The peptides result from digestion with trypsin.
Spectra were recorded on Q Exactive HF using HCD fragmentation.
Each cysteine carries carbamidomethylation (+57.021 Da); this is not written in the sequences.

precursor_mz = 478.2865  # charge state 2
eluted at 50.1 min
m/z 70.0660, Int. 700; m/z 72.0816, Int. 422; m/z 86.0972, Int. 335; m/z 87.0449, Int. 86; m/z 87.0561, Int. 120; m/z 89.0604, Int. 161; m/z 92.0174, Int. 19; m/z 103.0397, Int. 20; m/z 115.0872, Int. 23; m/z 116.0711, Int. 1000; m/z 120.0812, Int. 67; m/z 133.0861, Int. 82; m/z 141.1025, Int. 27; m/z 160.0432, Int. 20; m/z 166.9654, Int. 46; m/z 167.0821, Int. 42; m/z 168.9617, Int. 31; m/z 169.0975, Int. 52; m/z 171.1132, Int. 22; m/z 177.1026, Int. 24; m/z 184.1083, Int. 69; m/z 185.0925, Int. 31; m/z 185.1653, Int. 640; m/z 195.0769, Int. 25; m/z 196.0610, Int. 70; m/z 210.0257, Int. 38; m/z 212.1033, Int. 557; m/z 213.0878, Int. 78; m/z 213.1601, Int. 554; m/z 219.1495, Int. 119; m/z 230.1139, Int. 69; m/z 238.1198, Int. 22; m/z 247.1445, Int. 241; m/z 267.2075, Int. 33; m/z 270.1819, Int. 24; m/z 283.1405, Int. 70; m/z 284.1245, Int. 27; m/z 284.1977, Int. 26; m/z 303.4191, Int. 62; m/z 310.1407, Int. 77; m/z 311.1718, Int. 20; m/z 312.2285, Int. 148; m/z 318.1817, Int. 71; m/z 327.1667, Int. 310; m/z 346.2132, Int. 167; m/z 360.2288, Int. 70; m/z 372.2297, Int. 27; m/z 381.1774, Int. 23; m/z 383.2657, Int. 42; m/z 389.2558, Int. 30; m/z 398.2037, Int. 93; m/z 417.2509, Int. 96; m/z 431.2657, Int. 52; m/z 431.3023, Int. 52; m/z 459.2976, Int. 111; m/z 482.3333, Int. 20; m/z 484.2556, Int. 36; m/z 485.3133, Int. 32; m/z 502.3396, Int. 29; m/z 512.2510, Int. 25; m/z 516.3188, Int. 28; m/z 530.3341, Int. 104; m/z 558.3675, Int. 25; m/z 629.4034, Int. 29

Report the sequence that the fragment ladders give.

Converting the precursor at m/z 478.2865 (2+) to neutral mass gives 954.558 Da.

y series, C-terminal end first, starting from the mass of water plus a proton (19.018):
y1 116.0711: +97.0533 = P
y2 230.1139: +114.0428 = N
y3 327.1667: +97.0528 = P
y4 398.2037: +71.0370 = A
The last y ion falls 557.36 short of MH+, which corresponds to an unresolved gap

The b ions, taken from the N-terminus, build up from a proton (1.007):
b2 213.1601: +212.1528 = tentatively L/I + V, order unknown
b3 312.2285: +99.0684 = V
b4 459.2976: +147.0691 = F
b5 558.3675: +99.0699 = V
b6 629.4034: +71.0359 = A
From: last b ion; to: whole peptide (MH+ - H2O); difference: 308.15 = an unresolved gap

The steps fix [212.1528]VFVAPNP, where a mass stands for residues that they leave open.

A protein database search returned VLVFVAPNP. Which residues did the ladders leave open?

212.1528 Da is VL, whose residues add up to 212.152.
Whole peptide: calculated 954.554 Da, measured 954.558.

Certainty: firm, 99%
Marked peaks: 116.0711: y1 | 70.0660: immonium P | 185.1653: a2 | 212.1033: y2-H2O | 213.1601: b2 | 72.0816: immonium V | 86.0972: immonium L/I | 327.1667: y3 | 247.1445: internal VF | 346.2132: internal VFV | 312.2285: b3 | 87.0561: immonium N | 219.1495: internal VF-CO | 459.2976: b4 | 417.2509: internal VFVA | 398.2037: y4 | 213.0878: y2-NH3 | 310.1407: y3-NH3 | 318.1817: internal FVA | 283.1405: internal APN | 360.2288: internal LVF | 230.1139: y2 | 120.0812: immonium F | 169.0975: internal AP | 431.3023: a4 | 629.4034: b6 | 141.1025: internal AP-CO | 558.3675: b5 | 381.1774: y4-NH3 | 171.1132: internal VA